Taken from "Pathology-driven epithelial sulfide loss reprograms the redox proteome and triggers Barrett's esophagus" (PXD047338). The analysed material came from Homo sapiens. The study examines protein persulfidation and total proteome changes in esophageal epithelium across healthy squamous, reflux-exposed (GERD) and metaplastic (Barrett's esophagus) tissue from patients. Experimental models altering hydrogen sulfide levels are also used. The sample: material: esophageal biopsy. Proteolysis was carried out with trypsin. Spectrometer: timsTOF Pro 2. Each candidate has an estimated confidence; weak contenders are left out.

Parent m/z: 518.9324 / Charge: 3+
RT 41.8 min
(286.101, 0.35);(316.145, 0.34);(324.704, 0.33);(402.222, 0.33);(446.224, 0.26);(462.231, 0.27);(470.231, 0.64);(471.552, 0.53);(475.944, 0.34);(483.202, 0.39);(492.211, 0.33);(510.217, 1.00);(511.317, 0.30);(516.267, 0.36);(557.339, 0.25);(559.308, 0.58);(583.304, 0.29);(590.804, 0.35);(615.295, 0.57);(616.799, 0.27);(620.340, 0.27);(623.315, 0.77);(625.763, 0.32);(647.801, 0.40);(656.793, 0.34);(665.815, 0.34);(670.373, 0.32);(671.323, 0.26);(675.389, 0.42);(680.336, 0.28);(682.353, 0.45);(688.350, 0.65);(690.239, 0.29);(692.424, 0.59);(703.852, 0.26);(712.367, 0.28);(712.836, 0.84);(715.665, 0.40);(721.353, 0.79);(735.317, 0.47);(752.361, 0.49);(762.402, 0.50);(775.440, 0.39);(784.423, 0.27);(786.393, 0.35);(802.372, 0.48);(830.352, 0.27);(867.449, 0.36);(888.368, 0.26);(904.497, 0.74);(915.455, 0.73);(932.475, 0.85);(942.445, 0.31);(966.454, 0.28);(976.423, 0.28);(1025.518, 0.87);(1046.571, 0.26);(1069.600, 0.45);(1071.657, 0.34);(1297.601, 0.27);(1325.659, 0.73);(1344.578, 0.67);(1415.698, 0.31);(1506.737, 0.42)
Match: LLREYQELM[+15.9949]N[+0.9840]TK
Conf.: 45%
Precursor neutral mass: 1553.775 Da
Interpreted peaks: 510.217 (y4) | 932.475 (b7) | 712.836 (y11-NH3++) | 721.353 (y11++) | 623.315 (y5) | 915.455 (b7-NH3) | 688.350 (y6-CH4SO) | 559.308 (y5-CH4SO) | 752.361 (y6) | 735.317 (y6-NH3) | 675.389 (b5) | 492.211 (y4-H2O) | 402.222 (b6++) | 446.224 (y4-CH4SO)